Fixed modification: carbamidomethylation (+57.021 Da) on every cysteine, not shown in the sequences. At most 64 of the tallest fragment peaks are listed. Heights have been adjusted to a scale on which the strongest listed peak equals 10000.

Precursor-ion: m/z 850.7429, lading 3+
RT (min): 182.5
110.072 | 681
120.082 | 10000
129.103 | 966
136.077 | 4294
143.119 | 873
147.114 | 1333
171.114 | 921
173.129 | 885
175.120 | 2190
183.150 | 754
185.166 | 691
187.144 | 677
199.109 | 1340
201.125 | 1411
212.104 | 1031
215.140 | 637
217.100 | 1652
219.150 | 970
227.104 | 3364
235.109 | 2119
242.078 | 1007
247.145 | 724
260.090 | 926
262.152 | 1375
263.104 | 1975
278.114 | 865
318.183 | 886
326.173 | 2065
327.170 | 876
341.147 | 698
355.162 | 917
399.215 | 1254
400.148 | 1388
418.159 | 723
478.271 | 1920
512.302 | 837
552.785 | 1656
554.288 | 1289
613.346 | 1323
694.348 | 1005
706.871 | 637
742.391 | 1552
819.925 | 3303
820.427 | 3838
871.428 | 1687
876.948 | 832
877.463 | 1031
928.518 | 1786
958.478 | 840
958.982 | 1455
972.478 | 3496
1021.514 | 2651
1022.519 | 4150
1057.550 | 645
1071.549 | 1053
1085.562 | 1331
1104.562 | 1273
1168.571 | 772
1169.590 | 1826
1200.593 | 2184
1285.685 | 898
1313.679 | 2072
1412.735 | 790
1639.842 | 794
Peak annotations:
175.12,y1
262.15,y2
399.22,y3
512.30,y4
613.35,y5
742.39,y6
871.43,y7
972.48,y8
1085.56,y9
1200.59,y10
1313.68,y11
1412.74,y12
706.87,y12(2+)
819.93,y14(2+)
876.95,y15(2+)
958.48,y16(2+)
263.10,b2
235.11,a2
173.13,int SI-CO
187.14,int IT-CO
199.11,int PE-CO
201.13,int SI
212.10,int NP
215.14,int IT
227.10,int PE
242.08,int N[+0.9840]GS-H2O
260.09,int N[+0.9840]GS
278.11,int YN
326.17,int PEV
341.15,int NPE
554.29,int PEVLD
110.07,imm. H
120.08,imm. F
136.08,imm. Y
820.43,y14(2+) iso1
958.98,y16(2+) iso1
Sequences that fit:
* FDN[+0.9840]GSIYNPEVLDITEETLHSR 0.98
Molecular formula: C111H168N28O41; Share of listed intensity explained: 65%; From protein: Large ribosomal subunit protein uL10 (RPLP0, P05388); Location: 193-214; Measured neutral mass: 2549.207 Da

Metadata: The material is from Homo sapiens. Experimental condition: method: Q Exactive, LC-MS/MS. Peptide fragmentation: HCD.